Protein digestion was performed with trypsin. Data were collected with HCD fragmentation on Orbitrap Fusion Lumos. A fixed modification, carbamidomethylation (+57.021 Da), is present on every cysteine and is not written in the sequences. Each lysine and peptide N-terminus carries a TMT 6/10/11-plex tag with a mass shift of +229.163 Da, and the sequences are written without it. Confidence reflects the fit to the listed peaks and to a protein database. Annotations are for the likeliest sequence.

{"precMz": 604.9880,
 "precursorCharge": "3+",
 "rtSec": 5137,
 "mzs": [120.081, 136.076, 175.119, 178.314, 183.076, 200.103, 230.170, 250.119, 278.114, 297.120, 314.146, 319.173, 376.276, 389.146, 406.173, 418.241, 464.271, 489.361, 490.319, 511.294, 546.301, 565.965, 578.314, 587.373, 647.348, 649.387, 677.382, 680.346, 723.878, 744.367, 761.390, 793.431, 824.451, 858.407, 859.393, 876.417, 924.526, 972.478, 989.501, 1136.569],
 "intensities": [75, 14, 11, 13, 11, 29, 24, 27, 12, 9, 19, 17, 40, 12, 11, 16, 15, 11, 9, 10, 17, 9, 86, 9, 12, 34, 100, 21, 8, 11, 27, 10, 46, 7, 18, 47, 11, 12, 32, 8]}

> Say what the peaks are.
175.119 y1 +R, 319.173 y3 +GS, 418.241 y4 +V, 546.301 y5 +Q, 647.348 y6 +T, 761.390 y7 +N, 876.417 y8 +D, 989.501 y9 +L, 1136.569 y10 +F, 464.271 b2 +SF, 578.314 b3 +N, 677.382 b4 +V, 824.451 b5 +F, 744.367 y7-17, 858.407 y8-18, 859.393 y8-17, 972.478 y9-17, 649.387 a4, 120.081 immonium F, 230.170 intact tag

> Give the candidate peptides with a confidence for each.
SFNVFLDNTQVGSR (prob. 99%)

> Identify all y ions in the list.
y1, y3, y4, y5, y6, y7, y8, y9 and y10.

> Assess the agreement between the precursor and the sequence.
Computed m/z 604.9862, giving +2.9 ppm error.

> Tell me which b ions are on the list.
b2, b3, b4 and b5.